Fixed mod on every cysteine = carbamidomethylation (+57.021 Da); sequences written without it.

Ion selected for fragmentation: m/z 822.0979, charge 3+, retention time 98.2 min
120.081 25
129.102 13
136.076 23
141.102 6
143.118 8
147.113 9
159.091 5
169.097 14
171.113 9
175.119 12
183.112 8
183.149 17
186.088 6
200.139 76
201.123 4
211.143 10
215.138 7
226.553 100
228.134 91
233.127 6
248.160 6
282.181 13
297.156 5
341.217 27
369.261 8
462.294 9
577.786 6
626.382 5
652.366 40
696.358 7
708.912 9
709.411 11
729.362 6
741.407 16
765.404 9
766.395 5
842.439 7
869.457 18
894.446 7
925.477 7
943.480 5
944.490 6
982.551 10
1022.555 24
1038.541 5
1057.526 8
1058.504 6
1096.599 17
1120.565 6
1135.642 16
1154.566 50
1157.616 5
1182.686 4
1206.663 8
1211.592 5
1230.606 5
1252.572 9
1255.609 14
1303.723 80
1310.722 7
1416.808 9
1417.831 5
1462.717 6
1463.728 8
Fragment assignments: 136.076 (imm. Y), 159.091 (imm. W), 175.119 (y1), 369.261 (b3), 577.786 (y8++), 626.382 (b5), 741.407 (b6), 765.404 (y5), 869.457 (b7), 894.446 (y6), 982.551 (b8), 1057.526 (y7), 1096.599 (b9), 1154.566 (y8), 1255.609 (y9), 1310.722 (b11)
Suggested sequence: RLVWADQLNITPYEYWLQR, confident
Modified residues: none
Formula: C116H170N30O30
Calculated mass: 2463.2699 Da
Precursor mass error: +0.8 ppm
Share of listed intensity explained: 22%
Bond coverage: 12 of 18
From protein: EF-hand domain-containing protein (Ferpe_1780, H9UE90)
Protein positions: 268-286
Taxon: Fervidobacterium pennivorans
Observed mass: 2463.272 Da
Stretches of unproven order: R1-V3, W4-A5, Y15-Q18
Likely also present: NILPALGNEFITLTK, charge 2, m/z 822.47; its peaks: 147.113 (y1), 228.134 (b2), 248.160 (y2), 341.217 (b3), 462.294 (y4), 1022.555 (y9), 1135.642 (y10), 1303.723 (y12), 1416.808 (y13)

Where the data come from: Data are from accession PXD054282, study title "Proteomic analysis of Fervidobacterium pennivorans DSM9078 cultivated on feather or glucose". The sample was prepared from Fervidobacterium pennivorans DSM 9078. Experimental condition: strain: DSM 9078; genome: CP003260. Digestion of the proteins employed trypsin. Tandem mass spectra were obtained on Orbitrap Exploris 480.